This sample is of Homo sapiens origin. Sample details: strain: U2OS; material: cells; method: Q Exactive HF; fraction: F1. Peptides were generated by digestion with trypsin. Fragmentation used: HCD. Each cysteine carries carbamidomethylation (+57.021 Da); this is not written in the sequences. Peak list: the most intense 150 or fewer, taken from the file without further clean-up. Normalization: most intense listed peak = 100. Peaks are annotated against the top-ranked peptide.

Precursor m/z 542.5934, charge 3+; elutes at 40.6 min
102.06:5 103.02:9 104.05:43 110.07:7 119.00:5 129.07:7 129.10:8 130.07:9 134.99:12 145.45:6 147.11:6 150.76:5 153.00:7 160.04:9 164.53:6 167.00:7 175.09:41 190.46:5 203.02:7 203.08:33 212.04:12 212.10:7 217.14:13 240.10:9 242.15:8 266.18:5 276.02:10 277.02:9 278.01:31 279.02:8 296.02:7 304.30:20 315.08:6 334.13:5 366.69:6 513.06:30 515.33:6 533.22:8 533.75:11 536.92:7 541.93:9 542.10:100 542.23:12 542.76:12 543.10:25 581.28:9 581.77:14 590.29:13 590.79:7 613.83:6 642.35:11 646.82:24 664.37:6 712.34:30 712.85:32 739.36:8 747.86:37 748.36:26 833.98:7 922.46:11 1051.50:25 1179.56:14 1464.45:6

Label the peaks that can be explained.
y1 +K (147.11) | y5 (664.37) | y7 +EE (922.46) | y8 +E (1051.50) | y9 +Q (1179.56) | y9^2 (590.29) | y10^2 +I (646.82) | y11^2 +M (712.34) | y12^2 +A (747.86) | b2 +MA (203.08) | b3 +M (334.13) | y1-H2O (129.10) | y9-H2O^2 (581.28) | y9-NH3^2 (581.77) | y12-NH3^2 (739.36) | a2 (175.09) | p-NH3^3 (536.92) | int IQ (242.15) | imm(E) (102.06) | imm(M) (104.05) | y9^2 M+1 (590.79) | y11^2 M+1 (712.85) | y12^2 M+1 (748.36)

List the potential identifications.
1. MAMIQEEEQNFKK [99%]